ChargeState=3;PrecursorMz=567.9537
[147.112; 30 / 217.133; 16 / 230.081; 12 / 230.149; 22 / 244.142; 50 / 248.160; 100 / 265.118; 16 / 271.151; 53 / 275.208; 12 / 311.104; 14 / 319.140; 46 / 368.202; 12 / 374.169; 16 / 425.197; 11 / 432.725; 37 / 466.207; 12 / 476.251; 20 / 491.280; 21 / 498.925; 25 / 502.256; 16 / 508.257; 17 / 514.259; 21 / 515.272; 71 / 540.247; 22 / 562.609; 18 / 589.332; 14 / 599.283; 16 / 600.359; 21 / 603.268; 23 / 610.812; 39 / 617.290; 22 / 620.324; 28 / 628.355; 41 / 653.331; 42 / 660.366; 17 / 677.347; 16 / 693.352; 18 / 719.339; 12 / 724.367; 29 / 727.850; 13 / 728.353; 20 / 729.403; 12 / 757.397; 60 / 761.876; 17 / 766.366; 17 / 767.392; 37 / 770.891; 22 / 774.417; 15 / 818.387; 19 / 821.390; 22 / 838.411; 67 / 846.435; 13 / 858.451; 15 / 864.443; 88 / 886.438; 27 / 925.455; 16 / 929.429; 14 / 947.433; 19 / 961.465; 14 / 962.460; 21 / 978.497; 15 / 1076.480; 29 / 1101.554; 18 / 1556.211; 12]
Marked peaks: y1 147.11, y2 248.16, y4 491.28, y5 620.32, y6 767.39, y7 864.44, y7(2+) 432.73, b2 230.15, b4 540.25, b5 653.33, b6 724.37, b7 838.41, b12(2+) 727.85, y7-H2O 846.44, y8-NH3 961.47, b4-CH4SO 476.25, b5-CH4SO 589.33, b6-CH4SO 660.37, b7-CH4SO 774.42, b7-NH3 821.39, b12-NH3(2+) 719.34, internal PFE 374.17, internal PFEKD 617.29, b12(2+) 13C 728.35
Candidate sequences:
1. KTYM[Oxidation]LANPFEKDTK (99%)
Elemental formula: C76H120N18O24S
Theoretical neutral mass: 1700.8444 Da
Share of listed intensity explained: 44%
Cleavages seen: 10 of 13
From protein: Phospholipid/glycerol acyltransferase (Fjoh_0833, A5FLQ1)
Residues: 264-277
Taxon: Flavobacterium johnsoniae
Neutral mass: 1700.839 Da
Stretches of unproven order: K1-T2, Y3-M4, K11-D12
Probably mixed in: RNPFIEESKHFHY, 3+, precursor 568.61. Ions: b2 271.15, y2 319.14, b3 368.20, y3 466.21, b4 515.27, y4 603.27, b5 628.36, b6 757.40, y6 818.39, b7 886.44, y7 947.43, y8 1076.48

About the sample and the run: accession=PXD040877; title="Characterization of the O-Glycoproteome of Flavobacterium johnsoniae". The analysed material came from Flavobacterium johnsoniae UW101. The study characterises the O-glycoproteome of the gliding Bacteroidota bacterium Flavobacterium johnsoniae, identifying glycosylation sites and the major glycan structure. Cells were fractionated into membrane (cell envelope), soluble and culture fluid fractions. Each fraction was separated by SDS-PAGE into 12 bands and analysed. Sample details: strain: UW101; extract: SDS-PAGE gel bands, trypsin digest. Peptides were generated by digestion with trypsin. Measured on Orbitrap Fusion Lumos.